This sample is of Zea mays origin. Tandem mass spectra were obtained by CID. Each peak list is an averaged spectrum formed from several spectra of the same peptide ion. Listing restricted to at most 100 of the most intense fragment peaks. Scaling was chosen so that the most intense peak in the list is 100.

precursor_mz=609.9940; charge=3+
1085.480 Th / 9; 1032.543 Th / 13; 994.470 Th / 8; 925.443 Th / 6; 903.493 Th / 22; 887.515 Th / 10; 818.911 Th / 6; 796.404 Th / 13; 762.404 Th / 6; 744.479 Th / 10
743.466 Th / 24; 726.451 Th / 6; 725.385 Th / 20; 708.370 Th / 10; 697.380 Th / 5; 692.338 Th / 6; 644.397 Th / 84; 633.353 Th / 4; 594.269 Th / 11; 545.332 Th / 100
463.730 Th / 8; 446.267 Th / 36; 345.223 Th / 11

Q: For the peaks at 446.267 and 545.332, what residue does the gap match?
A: gap=99.065; residue=valine (V); residue mass=99.068

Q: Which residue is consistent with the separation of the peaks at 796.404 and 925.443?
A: A difference of 129.039 is observed; it matches glutamate (E), residue mass 129.043.

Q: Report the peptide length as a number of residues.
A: 16 residues in total.

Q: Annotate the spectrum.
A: y3 345.223, y4 446.267, y5 545.332, b5-18 594.269, y6 644.397, a6 697.380, b6 725.385, y7-17 726.451, y7 743.466, y7 isotope 744.479, b7 796.404, y8 903.493, b8 925.443, y9 1032.543, b9 1085.480

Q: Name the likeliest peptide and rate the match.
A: IAYYTIAEC[Carbamidomethyl]VVVTAVR
Assignment confidence: confident
Lower-ranked matches: none in contention

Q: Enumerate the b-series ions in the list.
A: b6, b7, b8 and b9.

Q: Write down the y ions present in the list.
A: y3, y4, y5, y6, y7, y8 and y9.

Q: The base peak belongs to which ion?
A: Ion: y5. m/z: 545.332. Corresponds to the last 5 residues (VTAVR), charge 1+.